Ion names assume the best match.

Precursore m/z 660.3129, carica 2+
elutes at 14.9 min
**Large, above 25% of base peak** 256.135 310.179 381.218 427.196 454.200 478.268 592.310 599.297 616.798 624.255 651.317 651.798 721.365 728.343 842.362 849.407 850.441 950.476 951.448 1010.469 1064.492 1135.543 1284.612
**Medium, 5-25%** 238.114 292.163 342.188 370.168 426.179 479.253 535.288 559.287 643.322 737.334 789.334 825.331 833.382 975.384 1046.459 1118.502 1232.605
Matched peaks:
ion	m/z
b3-18	238.114
b3	256.135
y2	310.179
b4	370.168
y3	381.218
b5-17	454.200
y4	478.268
y10-18^2+	559.287
y5	592.310
b6	599.297
y11^2+	616.798
parent-18^2+	651.317
parent-17^2+	651.798
y6	721.365
b7	728.343
b8-17	825.331
b8	842.362
y7	849.407
y8	950.476
b10	1010.469
y9-18	1046.459
y9	1064.492
y10-17	1118.502
y10	1135.543
y11	1232.605
Best candidate: SPANTQENPAYK (0.99)
Elemental formula: C56H86N16O21
Mass error: -3.1 ppm
Intensity explained: 77%
Neutral mass: 1318.611 Da

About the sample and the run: The proteins underwent trypsin digestion.